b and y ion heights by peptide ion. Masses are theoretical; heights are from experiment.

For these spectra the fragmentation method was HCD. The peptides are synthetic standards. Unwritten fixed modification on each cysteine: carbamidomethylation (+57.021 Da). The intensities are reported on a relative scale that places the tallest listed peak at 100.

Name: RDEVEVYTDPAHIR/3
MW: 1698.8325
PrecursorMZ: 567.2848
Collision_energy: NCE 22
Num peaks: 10
297.180 100 y5²⁺
405.217 20 y7²⁺
486.749 40 y8²⁺
593.352 100 y5
629.289 60 b5
708.379 40 y6
728.357 100 b6
809.426 40 y7
891.421 20 b7
1107.495 20 b9

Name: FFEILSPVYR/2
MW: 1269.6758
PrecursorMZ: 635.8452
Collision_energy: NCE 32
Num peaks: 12
175.119 12 y1
295.144 83 b2
338.182 3 y2
424.187 61 b3
437.251 1 y3
534.303 42 y4
537.271 9 b4
621.336 89 y5
734.420 100 y6
847.504 54 y7
976.546 75 y8
1123.615 6 y9

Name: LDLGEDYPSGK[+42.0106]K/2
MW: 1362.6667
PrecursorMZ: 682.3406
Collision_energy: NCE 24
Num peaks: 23
147.113 9 y1
229.118 44 b2
317.218 3 y2
342.202 17 b3
374.240 7 y3
399.224 8 b4
461.272 8 y4
483.232 3 y8²⁺
511.743 4 y9²⁺
528.266 14 b5
558.325 99 y5
568.285 99 y10²⁺
625.799 7 y11²⁺
643.293 14 b6
721.388 41 y6
806.357 16 b7
836.415 58 y7
965.457 29 y8
990.441 1 b9
1022.479 100 y9
1135.563 28 y10
1217.568 4 b11
1250.590 15 y11

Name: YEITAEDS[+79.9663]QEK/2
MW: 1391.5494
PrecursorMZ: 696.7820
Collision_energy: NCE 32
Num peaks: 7
147.113 8 y1
293.113 100 b2
406.197 6 b3
507.245 5 b4
886.319 19 y7
987.367 35 y8
1100.451 19 y9

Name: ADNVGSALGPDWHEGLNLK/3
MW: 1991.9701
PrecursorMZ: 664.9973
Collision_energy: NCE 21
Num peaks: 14
187.071 4 b2
301.114 19 b3
400.183 16 b4
457.204 2 b5
498.767 2 y8²⁺
604.807 7 y10²⁺
633.317 33 y11²⁺
689.859 19 y12²⁺
725.378 11 y13²⁺
728.357 2 b8
768.894 16 y14²⁺
797.405 100 y15²⁺
846.939 9 y16²⁺
903.960 5 y17²⁺

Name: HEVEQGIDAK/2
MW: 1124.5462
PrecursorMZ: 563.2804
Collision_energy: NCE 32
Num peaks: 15
147.113 36 y1
218.150 96 y2
267.109 100 b2
333.177 37 y3
366.177 26 b3
495.220 26 b4
503.282 20 y5
623.278 15 b5
631.341 18 y6
680.300 35 b6
760.384 26 y7
793.384 13 b7
859.452 98 y8
908.411 59 b8
988.495 71 y9

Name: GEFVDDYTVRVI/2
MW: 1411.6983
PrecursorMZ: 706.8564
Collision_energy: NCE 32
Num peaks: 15
132.102 2 y1
187.071 26 b2
231.170 3 y2
334.140 43 b3
387.271 19 y3
433.208 3 b4
486.340 10 y4
548.235 2 b5
587.388 22 y5
750.451 31 y6
865.478 31 y7
980.505 100 y8
1079.573 33 y9
1182.543 5 b10
1226.642 9 y10